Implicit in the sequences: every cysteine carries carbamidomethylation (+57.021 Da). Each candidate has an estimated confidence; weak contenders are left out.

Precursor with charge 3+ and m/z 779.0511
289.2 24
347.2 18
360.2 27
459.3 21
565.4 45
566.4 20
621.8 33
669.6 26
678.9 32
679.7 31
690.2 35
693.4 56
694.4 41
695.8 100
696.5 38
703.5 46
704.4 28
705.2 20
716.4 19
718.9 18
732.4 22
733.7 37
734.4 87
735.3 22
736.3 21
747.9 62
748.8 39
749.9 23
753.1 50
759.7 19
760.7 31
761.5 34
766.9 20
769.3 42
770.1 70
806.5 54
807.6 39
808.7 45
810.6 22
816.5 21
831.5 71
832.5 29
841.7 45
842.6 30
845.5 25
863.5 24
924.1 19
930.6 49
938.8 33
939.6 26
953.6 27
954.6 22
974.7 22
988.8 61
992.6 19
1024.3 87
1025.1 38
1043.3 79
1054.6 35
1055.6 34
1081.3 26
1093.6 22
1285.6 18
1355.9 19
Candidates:
- YSPDKLPQLEAYVDEQVANR (prob. 0.99)
Modifications: none; Molecular formula: C103H159N27O35; Precursor mass error: -7.6 ppm; Intensity explained: 36%; Backbone bonds with an ion: 10 of 19; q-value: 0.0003; From protein: Eukaryotic translation initiation factor 3 subunit K (CHLRE_12g515650v5, A8JHW7); Order not fixed by the main ion series: Y1-S2, P3-L6, P7-A11, E15-Q16
Annotated peaks: y2 (289.2); y3 (360.2); y4 (459.3); y6 (716.4); y7 (831.5); y8 (930.6); y9 (1093.6); y14^2 (816.5); y18^2 (1043.3); y18^3 (695.8); b11^2 (621.8); b12^2 (703.5); b13^2 (753.1); b14^2 (810.6); b16^2 (938.8); b17^2 (988.8); b18^2 (1024.3); b19^2 (1081.3); y7 isotope (832.5)

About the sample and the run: Derived from Chlamydomonas reinhardtii. The protease here was trypsin. Fragments were measured at unit resolution, so match them within 0.5 m/z.